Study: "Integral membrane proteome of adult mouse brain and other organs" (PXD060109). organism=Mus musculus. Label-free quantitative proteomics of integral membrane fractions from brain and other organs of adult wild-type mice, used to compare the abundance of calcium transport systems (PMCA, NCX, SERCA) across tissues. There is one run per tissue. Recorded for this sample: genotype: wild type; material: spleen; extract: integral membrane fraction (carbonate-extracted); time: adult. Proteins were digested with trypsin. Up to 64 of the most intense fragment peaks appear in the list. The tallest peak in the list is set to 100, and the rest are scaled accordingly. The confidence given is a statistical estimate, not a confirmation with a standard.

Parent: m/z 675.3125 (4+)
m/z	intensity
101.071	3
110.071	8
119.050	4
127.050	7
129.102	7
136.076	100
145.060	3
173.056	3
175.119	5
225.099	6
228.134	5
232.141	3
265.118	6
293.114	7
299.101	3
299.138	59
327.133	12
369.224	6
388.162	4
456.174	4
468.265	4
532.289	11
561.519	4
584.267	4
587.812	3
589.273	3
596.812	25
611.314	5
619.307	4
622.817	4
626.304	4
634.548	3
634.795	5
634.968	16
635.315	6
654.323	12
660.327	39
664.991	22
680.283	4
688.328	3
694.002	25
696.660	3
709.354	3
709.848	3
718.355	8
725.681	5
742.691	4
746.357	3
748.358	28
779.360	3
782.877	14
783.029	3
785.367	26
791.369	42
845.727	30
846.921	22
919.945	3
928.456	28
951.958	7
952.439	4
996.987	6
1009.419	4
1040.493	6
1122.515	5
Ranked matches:
1) YYEYSHYKEQDEQGPQQRPPR: firm, 99%
Mods: none
Mass error: +0.0 ppm
Intensity explained: 73%
Source protein: Protein unc-93 homolog B1 (Unc93b1, Q8VCW4)
Residues: 190-210
Organism: Mus musculus
Order taken from the database: G14-R18
Annotated peaks: {"immonium Q": 101.07, "immonium H": 110.07, "immonium Y": 136.08, "y1": 175.12, "internal SH": 225.10, "internal YE-CO": 265.12, "internal YE": 293.11, "a2": 299.14, "b2": 327.13, "y3": 369.22, "internal YSH": 388.16, "b3": 456.17, "y8^2": 468.27, "y9^2": 532.29, "y18^4": 561.52, "y10-H2O^2": 587.81, "y10^2": 596.81, "y15^3": 619.31, "y20^4": 634.55, "y20^4 iso1": 634.80, "y11^2": 654.32, "y16^3": 664.99, "y17^3": 694.00, "y12-H2O^2": 709.35, "y12-NH3^2": 709.85, "y12^2": 718.36, "y18^3": 748.36, "y13^2": 782.88, "y19^3": 791.37, "y20^3": 845.73, "y14^2": 846.92, "y15-NH3^2": 919.95, "y15^2": 928.46, "y16^2": 996.99, "y17^2": 1040.49}